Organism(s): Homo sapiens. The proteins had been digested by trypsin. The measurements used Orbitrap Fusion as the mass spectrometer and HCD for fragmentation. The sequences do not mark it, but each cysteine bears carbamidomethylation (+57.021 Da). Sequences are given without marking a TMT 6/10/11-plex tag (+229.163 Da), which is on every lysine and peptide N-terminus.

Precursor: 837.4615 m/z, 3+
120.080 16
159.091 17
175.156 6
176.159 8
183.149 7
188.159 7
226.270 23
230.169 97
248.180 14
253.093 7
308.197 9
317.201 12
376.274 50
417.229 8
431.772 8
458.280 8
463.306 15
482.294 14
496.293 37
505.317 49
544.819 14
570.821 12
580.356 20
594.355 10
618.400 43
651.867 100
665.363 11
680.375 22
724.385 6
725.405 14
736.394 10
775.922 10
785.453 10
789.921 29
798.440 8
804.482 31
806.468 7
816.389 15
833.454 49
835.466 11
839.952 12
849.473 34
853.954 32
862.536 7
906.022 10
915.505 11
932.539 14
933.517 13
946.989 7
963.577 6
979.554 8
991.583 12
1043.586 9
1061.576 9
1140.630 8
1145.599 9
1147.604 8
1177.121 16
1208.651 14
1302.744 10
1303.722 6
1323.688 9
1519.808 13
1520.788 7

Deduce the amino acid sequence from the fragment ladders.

The neutral mass calculated from the precursor m/z 837.4615 and charge 3+ is 2509.363 Da.

Beginning at water plus a proton (19.018), read the y ions from the C-terminus:
y1 376.274: +357.256 = K(+229.16)
y2 505.317: +129.043 = E
y3 618.400: +113.083 = L/I
y4 804.482: +186.082 = W
y5 932.539: +128.057 = Q
y6 1061.576: +129.037 = E
y7 1208.651: +147.075 = F
y8 1323.688: +115.037 = D
y10 1519.808: +196.120 = a gap that may be P + V (this step gives no order)
The last y ion falls 990.56 short of MH+, which corresponds to an unread stretch

From a start of one proton (1.007), the b ions read from the N-terminal end:
b1 317.201: +316.194 = S with the terminal +229.16
b 862.536: +545.335 = an unread stretch
b 991.583: +129.047 = E

What the steps support is S(545.335 Da)E(196.120 Da)DFEQWLEK; they leave the rest open. Any L could be I.

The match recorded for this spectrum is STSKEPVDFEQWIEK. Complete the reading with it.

545.335: TSK(tmt), 545.338 by calculation
196.120: PV, 196.121 by calculation
Calculated mass 2509.367 Da; observed 2509.363 Da.

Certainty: confident, 99%
Assignments: 120.080 is F immonium, 159.091 is W immonium, 230.169 is whole tag, 317.201 is b1+, 376.274 is y1+, 431.772 is b4++, 496.293 is b5++, 505.317 is y2+, 544.819 is b6++, 594.355 is b7++, 618.400 is y3+, 651.867 is b8++, 725.405 is b9++, 789.921 is b10++, 804.482 is y4+, 853.954 is b11++, 862.536 is b4+, 915.505 is y5-NH3+, 932.539 is y5+, 946.989 is b12++, 991.583 is b5+, 1061.576 is y6+, 1208.651 is y7+, 1323.688 is y8+, 1519.808 is y10+